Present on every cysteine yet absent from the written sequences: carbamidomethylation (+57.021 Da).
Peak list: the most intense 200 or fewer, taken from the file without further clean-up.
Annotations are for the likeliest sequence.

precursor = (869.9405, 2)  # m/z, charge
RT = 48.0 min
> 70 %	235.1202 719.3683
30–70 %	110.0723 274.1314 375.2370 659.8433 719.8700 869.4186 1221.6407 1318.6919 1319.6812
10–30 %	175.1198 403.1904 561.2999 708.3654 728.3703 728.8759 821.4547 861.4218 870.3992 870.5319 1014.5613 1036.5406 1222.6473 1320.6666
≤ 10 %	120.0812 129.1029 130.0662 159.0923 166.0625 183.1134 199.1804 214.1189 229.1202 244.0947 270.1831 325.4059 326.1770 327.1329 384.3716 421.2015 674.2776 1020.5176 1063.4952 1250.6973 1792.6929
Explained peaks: y1 +R (175.1198), y3 +LS (375.2370), y5 +AD (561.2999), y6 +F (708.3654), y7 +L (821.4547), y9 +SQ (1036.5406), y11 +GQ (1221.6407), y12 +P (1318.6919), y12^2 (659.8433), y13^2 +H (728.3703), b3 +WPH (421.2015), y13-H2O^2 (719.3683), b3-H2O (403.1904), prec-NH3^2 (861.4218), int(DL) (229.1202), int(PH) (235.1202), immonium H (110.0723), immonium F (120.0812), immonium W (159.0923), y13-H2O^2 13C (719.8700), y13^2 13C (728.8759), y11 13C (1222.6473)
Proposed sequence: WPHPGQSQLFADLSR (confidence 99%)
Calculated mass: 1737.8587 Da; Precursor error: +4.5 ppm; Explained intensity: 66%; Protein: Amine oxidase [copper-containing] 2 (AOC2, O75106); Location: 47-61; Observed mass: 1737.866 Da

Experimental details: Origin (species): Homo sapiens. Method used for fragmentation: HCD.